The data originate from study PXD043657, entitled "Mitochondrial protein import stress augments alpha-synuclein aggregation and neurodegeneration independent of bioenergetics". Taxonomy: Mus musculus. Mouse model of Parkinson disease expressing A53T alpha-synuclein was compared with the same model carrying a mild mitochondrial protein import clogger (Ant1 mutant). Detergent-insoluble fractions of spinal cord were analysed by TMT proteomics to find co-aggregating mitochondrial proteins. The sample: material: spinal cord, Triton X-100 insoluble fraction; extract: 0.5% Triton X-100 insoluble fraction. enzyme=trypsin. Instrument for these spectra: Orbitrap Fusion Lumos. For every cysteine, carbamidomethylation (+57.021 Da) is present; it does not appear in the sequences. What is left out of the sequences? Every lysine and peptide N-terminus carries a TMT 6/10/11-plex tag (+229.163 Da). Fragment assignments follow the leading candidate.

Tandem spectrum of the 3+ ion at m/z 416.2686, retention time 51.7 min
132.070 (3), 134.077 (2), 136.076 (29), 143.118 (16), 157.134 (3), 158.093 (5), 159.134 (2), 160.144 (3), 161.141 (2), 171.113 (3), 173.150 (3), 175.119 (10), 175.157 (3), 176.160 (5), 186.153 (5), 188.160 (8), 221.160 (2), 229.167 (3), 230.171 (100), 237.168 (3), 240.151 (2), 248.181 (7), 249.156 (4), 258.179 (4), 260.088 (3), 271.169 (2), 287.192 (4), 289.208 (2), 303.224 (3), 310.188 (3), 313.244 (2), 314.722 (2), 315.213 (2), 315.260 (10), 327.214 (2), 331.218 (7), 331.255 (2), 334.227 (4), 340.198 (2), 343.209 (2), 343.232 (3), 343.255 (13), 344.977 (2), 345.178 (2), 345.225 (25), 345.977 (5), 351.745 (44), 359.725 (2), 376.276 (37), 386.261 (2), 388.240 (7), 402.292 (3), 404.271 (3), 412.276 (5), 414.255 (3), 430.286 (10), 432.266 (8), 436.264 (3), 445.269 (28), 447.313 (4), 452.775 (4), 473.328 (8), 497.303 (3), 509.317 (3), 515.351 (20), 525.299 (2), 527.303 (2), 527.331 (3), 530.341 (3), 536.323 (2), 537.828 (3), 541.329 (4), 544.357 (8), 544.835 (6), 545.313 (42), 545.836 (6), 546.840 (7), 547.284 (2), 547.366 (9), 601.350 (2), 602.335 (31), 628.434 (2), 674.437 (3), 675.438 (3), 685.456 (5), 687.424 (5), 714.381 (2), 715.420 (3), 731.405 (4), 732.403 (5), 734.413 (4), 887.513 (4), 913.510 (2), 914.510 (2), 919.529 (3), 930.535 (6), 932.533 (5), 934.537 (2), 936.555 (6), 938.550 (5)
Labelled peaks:
376.276: y1 +K
351.745: y4^2 +GIR
452.775: y6^2 +SD
343.255: b1 +L
430.286: b2 +S
545.313: b3 +D
602.335: b4 +G
715.420: b5 +I
436.264: b6^2 +R
515.351: y2-NH3
258.179: y2-NH3^2
628.434: y3-NH3
314.722: y3-NH3^2
685.456: y4-NH3
343.232: y4-NH3^2
887.513: y6-NH3
412.276: b2-H2O
527.303: b3-H2O
315.260: a1
402.292: a2
687.424: a5
260.088: int SDG
327.214: int GIR
230.171: intact tag
Candidates:
1) LSDGIRK [confident]
Modifications: only the fixed ones
Calculated mass: 1245.7811 Da
Precursor error: +2.3 ppm
Share of listed intensity explained: 49%
Source protein: Transaldolase (Taldo1, Q93092)